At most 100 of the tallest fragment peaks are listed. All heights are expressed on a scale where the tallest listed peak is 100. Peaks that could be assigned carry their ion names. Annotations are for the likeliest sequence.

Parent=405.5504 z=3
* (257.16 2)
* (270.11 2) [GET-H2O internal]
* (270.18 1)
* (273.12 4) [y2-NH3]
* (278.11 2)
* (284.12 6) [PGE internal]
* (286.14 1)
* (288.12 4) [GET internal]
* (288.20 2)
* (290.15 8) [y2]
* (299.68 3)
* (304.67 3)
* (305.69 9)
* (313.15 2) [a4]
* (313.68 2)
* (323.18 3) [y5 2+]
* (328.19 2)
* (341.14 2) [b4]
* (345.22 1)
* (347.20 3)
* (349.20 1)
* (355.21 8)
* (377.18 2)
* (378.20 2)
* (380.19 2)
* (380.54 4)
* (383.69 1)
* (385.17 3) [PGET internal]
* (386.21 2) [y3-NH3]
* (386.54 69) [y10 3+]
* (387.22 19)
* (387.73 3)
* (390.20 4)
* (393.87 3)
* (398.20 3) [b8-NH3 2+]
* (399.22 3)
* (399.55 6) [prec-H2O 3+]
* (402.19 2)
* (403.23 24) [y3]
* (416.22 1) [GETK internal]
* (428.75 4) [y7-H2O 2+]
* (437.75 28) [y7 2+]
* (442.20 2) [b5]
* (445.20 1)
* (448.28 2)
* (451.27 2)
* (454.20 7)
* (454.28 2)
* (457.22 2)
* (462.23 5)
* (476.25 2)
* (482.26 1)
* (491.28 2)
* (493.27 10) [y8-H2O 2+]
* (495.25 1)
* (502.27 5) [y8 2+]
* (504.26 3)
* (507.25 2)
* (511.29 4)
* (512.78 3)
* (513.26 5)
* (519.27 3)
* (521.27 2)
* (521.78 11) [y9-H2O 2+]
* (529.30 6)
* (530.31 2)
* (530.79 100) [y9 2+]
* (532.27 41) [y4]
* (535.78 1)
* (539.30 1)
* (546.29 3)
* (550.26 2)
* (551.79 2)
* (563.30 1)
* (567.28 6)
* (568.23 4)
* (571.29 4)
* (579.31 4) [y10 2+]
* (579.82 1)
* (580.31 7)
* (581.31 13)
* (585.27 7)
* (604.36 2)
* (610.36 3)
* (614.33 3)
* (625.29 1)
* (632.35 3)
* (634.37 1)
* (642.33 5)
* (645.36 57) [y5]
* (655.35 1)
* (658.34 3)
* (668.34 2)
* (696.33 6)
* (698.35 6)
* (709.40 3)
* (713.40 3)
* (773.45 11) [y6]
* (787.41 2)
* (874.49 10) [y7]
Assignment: GPGETKLEIDR
Match confidence: high, 99%
Not ruled out: none in contention
Mods: none | Chemical formula: C51H87N15O19 | Error: -0.7 ppm | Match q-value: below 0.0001 | Source protein: GTPase HflX (hflX, Q1DCL0) | Protein positions: 334-344 | Species: Myxococcus xanthus | Precursor neutral mass: 1213.629 Da | Stretches of unproven order: D10-R11

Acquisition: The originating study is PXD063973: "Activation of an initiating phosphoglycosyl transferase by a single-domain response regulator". The sample was taken from Myxococcus xanthus DK 1622. Experimental condition: strain: DK1622 background; material: cells. Proteolytic enzyme: trypsin. For these measurements the instrument was Orbitrap Exploris 480 and fragmentation was done by HCD.